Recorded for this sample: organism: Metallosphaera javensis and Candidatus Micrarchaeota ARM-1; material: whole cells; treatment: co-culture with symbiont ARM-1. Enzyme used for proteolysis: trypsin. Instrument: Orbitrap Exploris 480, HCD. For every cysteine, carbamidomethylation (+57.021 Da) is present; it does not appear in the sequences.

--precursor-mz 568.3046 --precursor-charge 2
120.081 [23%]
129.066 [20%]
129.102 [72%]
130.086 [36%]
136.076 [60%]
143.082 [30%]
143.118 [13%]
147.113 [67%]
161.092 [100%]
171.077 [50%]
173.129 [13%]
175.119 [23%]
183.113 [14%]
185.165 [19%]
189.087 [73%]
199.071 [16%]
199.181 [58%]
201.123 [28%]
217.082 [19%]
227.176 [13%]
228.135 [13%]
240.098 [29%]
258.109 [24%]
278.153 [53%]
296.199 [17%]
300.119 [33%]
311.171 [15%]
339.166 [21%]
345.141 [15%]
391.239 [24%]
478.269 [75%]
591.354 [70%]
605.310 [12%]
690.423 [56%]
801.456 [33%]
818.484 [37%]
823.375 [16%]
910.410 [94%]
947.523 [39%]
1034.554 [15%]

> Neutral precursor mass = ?
Neutral mass: 1134.595 Da; formula: (m/z − 1.00728) × 2.

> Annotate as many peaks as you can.
y1 +K (147.11), y2 +M (278.15), y3 +L (391.24), y4 +S (478.27), y5 +L (591.35), y6 +V (690.42), y7 +Q (818.48), y8 +E (947.52), y9 +S (1034.55), b2 +TS (189.09), y1-H2O (129.10), y1-NH3 (130.09), y7-NH3 (801.46), b2-H2O (171.08), b3-H2O (300.12), a2 (161.09), LS-CO internal (173.13), LS-H2O internal (183.11), SE-H2O internal (199.07), LS internal (201.12), SE internal (217.08), QV internal (228.14), EQ-H2O internal (240.10), EQ internal (258.11), SEQ internal (345.14)

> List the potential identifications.
TSEQVLSLMK
Assignment confidence: 0.99

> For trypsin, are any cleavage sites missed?
No.

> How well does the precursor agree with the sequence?
The theoretical m/z is 568.3050, which gives an error of -0.7 ppm.